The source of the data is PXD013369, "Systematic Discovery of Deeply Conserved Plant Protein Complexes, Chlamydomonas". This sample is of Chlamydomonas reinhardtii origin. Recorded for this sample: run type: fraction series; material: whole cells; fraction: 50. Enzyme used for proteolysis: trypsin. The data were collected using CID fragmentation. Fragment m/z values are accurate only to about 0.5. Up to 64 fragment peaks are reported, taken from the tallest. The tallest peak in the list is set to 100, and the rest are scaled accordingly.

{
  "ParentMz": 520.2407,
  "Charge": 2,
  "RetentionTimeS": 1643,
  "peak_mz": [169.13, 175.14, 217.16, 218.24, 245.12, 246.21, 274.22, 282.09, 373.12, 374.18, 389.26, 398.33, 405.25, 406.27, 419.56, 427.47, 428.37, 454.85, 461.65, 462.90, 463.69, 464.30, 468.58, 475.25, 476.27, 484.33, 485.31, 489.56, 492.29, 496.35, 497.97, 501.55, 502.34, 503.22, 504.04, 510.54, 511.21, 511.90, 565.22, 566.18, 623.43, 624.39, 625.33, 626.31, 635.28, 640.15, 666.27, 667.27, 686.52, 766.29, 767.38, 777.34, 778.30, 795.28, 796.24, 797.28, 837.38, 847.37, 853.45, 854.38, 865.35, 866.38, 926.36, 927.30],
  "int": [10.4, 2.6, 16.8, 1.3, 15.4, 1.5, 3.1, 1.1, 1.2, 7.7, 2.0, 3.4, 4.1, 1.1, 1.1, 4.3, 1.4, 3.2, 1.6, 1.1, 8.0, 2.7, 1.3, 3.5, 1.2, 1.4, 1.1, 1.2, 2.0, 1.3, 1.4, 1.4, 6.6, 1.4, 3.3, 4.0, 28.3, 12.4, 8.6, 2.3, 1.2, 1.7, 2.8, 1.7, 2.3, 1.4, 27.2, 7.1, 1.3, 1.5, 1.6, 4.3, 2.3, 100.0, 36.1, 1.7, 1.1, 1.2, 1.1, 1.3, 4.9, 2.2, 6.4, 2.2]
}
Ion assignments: 175.14: y1; 217.16: a2; 245.12: b2; 274.22: y2; 374.18: b3; 398.33: y6++; 405.25: y3; 406.27: y3 iso1; 463.69: y7++; 475.25: b4; 476.27: b4 iso1; 511.21: prec-H2O++; 565.22: y4; 566.18: y4 iso1; 635.28: b5; 666.27: y5; 667.27: y5 iso1; 777.34: y6-H2O; 795.28: y6; 796.24: y6 iso1; 865.35: b7; 866.38: b7 iso1; 926.36: y7; 927.30: y7 iso1
Rank 1: LMETC[+57.0215]MVR
Reliability: near certain
Lower-ranked matches: none
PTMs: carbamidomethylation on C5; Elemental formula: C41H74N12O13S3; Backbone bonds with an ion: 7 of 7; Organism: Chlamydomonas reinhardtii; Neutral mass: 1038.467 Da; Order taken from the database: none